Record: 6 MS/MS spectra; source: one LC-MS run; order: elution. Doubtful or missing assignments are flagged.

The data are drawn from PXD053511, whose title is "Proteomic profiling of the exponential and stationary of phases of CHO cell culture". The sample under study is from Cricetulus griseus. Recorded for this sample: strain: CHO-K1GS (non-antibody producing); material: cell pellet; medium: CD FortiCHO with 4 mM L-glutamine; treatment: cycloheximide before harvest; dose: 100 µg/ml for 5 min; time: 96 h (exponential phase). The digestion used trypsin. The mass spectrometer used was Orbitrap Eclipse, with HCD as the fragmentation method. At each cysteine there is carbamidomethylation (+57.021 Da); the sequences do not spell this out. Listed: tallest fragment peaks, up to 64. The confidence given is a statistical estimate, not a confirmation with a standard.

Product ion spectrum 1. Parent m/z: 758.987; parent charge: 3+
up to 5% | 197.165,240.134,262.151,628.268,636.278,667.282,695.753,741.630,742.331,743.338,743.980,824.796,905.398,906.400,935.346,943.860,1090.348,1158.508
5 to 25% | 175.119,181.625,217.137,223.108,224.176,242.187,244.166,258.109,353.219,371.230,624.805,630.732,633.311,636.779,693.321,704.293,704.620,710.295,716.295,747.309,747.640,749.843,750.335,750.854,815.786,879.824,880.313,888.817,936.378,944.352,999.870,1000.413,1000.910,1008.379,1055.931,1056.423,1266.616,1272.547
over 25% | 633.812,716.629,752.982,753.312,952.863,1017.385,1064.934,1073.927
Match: KLEKEEEEGISQESSEEEQ with a calcium ion in place of two protons (+37.947 Da); the site is not settled
Confidence in the match: 0.40
Alternative assignments: something unlisted 0.60
Fragment assignments: {"1090.348": "y9", "952.863": "y16++", "1017.385": "y17++", "1073.927": "y18++", "242.187": "b2", "371.230": "b3", "1000.413": "b17++", "1064.934": "b18++", "258.109": "y2-H2O", "943.860": "y16-H2O++", "944.352": "y16-NH3++", "1008.379": "y17-H2O++", "224.176": "b2-H2O", "353.219": "b3-H2O", "1055.931": "b18-H2O++", "1056.423": "b18-NH3++", "752.982": "parent-H2O+++", "753.312": "parent-NH3+++", "1000.910": "b17++ isotope"}

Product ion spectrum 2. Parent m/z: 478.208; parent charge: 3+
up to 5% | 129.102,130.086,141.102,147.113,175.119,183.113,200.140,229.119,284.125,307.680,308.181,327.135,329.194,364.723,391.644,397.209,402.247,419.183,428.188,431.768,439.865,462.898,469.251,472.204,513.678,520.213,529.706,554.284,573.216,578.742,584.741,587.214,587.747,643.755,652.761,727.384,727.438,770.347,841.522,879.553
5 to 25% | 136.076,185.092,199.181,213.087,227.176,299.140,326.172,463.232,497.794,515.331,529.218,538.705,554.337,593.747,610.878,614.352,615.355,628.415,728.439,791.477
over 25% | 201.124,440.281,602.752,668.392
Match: DLFSDGHSEFLK plus a calcium ion in place of two protons (+37.947 Da), site not determined
Confidence in the match: 0.90
Fragment assignments: {"147.113": "y1", "428.188": "y7++", "529.218": "y9++", "602.752": "y10++", "439.865": "y11+++", "229.119": "b2", "513.678": "b9++", "587.214": "b10++", "643.755": "b11++", "129.102": "y1-H2O", "130.086": "y1-NH3", "419.183": "y7-H2O++", "520.213": "y9-H2O++", "593.747": "y10-H2O++", "201.124": "a2", "472.204": "parent-H2O+++"}

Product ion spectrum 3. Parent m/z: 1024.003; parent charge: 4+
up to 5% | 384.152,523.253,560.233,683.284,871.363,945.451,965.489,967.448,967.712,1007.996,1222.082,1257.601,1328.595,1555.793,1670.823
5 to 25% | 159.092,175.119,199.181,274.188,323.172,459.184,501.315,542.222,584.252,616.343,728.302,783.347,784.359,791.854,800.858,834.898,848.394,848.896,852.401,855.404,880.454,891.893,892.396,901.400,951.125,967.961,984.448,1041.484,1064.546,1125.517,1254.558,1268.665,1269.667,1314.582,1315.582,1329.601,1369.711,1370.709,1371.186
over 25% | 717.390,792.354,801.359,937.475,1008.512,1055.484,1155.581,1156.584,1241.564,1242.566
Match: IIPTLEEGLQLPSPTATSQLPLESDAVECLNYQHYK plus a calcium ion in place of two protons (+37.947 Da), site not determined
Confidence in the match: 0.40
Alternative assignments: something unlisted 0.60
Fragment assignments: {"852.401": "y6", "965.489": "y7", "1125.517": "y8", "1254.558": "y9", "199.181": "a2"}

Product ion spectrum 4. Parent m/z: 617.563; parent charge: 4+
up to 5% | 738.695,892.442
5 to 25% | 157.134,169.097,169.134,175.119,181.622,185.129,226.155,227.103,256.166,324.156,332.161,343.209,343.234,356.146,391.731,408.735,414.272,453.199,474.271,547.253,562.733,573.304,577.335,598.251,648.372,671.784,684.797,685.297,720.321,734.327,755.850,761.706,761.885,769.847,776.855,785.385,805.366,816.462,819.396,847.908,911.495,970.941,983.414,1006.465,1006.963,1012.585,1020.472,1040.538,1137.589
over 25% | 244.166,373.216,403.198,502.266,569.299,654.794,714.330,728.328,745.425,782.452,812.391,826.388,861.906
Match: IAAFADAAVDPIDFPVAPAYAVPK, carrying a calcium ion in place of two protons (+37.947 Da) at an undetermined site
Confidence in the match: 0.90
Organism: Cricetulus griseus
Fragment assignments: {"244.166": "y2", "343.234": "y3", "414.272": "y4", "577.335": "y5", "648.372": "y6", "745.425": "y7", "373.216": "y7++", "816.462": "y8", "408.735": "y8++", "1012.585": "y10", "819.396": "y15++", "185.129": "b2", "256.166": "b3", "474.271": "b5", "983.414": "b10", "226.155": "y2-H2O", "157.134": "a2", "332.161": "int. PAY", "403.198": "int. APAY", "502.266": "int. PAYAV"}

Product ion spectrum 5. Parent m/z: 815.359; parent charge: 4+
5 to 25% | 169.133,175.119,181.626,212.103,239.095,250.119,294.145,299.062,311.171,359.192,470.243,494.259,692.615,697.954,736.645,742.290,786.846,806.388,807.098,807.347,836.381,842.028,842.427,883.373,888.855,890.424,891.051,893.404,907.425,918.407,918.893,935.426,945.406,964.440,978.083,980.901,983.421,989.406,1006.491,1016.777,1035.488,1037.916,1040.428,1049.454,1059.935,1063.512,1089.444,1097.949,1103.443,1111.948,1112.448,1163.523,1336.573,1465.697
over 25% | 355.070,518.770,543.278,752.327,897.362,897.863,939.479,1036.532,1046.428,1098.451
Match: NPVNYFAEVEQMAFDPSNMPPGIEPSPDK and a calcium ion in place of two protons (+37.947 Da), position not fixed by the fragments
Confidence in the match: 0.40
Alternative assignments: something unlisted 0.60
Fragment assignments: {"359.192": "y3", "543.278": "y5", "842.427": "y8", "939.479": "y9", "470.243": "y9++", "1036.532": "y10", "518.770": "y10++", "1465.697": "y14", "883.373": "y16++", "918.893": "y17++", "786.846": "y28++++", "212.103": "b2", "311.171": "b3", "806.388": "b7", "935.426": "b8", "294.145": "b3-NH3", "918.407": "b8-NH3", "494.259": "int. PPGIE"}

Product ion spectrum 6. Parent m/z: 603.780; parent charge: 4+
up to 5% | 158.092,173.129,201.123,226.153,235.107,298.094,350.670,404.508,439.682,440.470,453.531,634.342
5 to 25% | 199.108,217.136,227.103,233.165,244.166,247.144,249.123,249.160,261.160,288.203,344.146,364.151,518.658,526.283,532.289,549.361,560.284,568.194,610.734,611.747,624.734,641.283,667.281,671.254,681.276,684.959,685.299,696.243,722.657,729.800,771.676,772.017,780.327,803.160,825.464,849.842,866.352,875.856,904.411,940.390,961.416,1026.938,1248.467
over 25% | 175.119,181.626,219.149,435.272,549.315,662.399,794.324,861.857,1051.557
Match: VFIMDSCDELIPEYLNFIR with a calcium ion in place of two protons (+37.947 Da); the site is not settled
Confidence in the match: 0.90
Fragment assignments: {"175.119": "y1", "288.203": "y2", "435.272": "y3", "549.315": "y4", "662.399": "y5", "825.464": "y6", "1051.557": "y8", "526.283": "y8++", "961.416": "y15++", "1026.938": "y16++", "247.144": "b2", "1248.467": "b10", "158.092": "y1-NH3", "532.289": "y4-NH3", "219.149": "a2", "199.108": "int. PE-CO", "227.103": "int. PE", "233.165": "int. FI-CO", "261.160": "int. FI"}